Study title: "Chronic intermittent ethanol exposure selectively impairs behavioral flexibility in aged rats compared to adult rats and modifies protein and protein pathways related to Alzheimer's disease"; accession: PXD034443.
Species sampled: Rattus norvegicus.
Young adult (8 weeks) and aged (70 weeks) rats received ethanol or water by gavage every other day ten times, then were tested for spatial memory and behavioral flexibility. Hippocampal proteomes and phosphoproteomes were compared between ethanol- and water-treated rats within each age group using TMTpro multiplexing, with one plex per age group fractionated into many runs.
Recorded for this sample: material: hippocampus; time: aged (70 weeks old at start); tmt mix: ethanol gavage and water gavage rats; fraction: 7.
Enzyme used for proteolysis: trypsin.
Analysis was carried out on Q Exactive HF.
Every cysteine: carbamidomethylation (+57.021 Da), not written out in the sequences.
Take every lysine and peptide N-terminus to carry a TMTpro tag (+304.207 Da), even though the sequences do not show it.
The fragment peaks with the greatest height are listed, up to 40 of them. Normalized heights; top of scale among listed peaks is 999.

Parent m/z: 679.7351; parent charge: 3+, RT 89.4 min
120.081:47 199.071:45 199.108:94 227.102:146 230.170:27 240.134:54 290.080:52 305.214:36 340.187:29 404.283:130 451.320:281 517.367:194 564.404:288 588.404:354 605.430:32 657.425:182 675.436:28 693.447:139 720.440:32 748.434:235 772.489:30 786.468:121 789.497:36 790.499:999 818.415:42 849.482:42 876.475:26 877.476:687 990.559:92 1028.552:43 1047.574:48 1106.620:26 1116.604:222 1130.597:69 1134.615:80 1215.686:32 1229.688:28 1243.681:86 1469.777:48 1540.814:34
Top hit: VIACELGSLPELK (confidence 99%)
Mods: only the fixed ones; Formula: C79[13C]14H159N17[15N]4O26S; Cleavages seen: 12 of 12; From protein: Leucine--tRNA ligase, cytoplasmic (Lars1, Q5PPJ6); Organism: Rattus norvegicus; Order not shown by the fragments: none
Fragment matches: int. PE-CO (199.11), int. PE (227.10), int. CE (290.08), cleaved tag (305.21), int. LPE (340.19), b1 (404.28), y1 (451.32), b2 (517.37), y2 (564.40), b3 (588.40), y3-H2O (675.44), y3 (693.45), a4 (720.44), b4 (748.43), y4-H2O (772.49), y4 (790.50), a5 (849.48), b5 (877.48), b6 (990.56), b7 (1047.57), a8 (1106.62), b8-H2O (1116.60), b8 (1134.62), b9-H2O (1229.69)